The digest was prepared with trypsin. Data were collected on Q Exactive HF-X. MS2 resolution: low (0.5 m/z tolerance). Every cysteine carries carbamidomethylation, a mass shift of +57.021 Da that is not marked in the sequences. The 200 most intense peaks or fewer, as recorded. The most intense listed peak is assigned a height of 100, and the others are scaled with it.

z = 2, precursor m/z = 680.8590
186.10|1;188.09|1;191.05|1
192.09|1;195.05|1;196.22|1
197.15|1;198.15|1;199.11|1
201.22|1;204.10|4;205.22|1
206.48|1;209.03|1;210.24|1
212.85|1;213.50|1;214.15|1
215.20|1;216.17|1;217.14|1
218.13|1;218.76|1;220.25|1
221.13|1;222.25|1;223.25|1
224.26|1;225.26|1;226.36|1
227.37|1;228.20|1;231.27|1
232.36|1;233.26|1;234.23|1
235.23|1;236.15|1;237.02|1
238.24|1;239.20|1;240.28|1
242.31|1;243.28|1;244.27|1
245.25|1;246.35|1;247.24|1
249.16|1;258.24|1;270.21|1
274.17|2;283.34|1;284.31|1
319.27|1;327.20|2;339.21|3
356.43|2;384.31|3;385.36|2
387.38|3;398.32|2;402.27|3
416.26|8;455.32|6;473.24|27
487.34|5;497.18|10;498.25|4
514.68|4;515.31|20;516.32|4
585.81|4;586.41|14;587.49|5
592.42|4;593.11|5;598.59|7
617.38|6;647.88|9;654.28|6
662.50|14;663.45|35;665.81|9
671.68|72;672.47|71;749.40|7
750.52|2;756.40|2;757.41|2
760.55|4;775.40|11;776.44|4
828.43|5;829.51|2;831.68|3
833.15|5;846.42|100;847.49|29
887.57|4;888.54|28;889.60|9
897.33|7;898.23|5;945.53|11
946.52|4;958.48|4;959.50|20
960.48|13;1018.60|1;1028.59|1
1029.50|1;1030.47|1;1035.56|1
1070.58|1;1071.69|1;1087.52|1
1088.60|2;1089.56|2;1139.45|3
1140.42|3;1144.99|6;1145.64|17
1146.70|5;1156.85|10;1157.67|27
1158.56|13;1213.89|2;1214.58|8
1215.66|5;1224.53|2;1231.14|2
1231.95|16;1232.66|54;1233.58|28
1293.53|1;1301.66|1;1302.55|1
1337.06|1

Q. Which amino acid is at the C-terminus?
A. Lysine (K)

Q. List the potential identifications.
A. KSGELPYLGPDGK
ID confidence: secure, 99%

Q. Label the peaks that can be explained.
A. 204.10: y2, 384.31: b4-18, 402.27: b4, 416.26: y4, 455.32: y5-18, 473.24: y5, 487.34: a5, 497.18: b5-18, 515.31: b5, 516.32: b5 M+1, 586.41: y6, 587.49: y6 M+1, 671.68: p-18^2, 749.40: y7, 750.52: y7 M+1, 775.40: b7, 776.44: b7 M+1, 828.43: y8-18, 846.42: y8, 847.49: y8 M+1, 888.54: b8, 889.60: b8 M+1, 945.53: b9, 946.52: b9 M+1, 959.50: y9, 960.48: y9 M+1, 1088.60: y10, 1089.56: y10 M+1, 1145.64: y11, 1146.70: y11 M+1, 1157.67: b11, 1158.56: b11 M+1, 1214.58: b12, 1232.66: y12, 1233.58: y12 M+1

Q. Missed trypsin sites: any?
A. 1 altogether: after K1.

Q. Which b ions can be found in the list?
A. b4, b5, b7, b8, b9, b11 and b12.

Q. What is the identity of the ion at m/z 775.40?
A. m/z 775.40 = b7; the first 7 residues (KSGELPY), charge 1+.

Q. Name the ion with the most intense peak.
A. The signal at m/z 846.42 corresponds to y8, namely the last 8 residues (PYLGPDGK), charge 1+.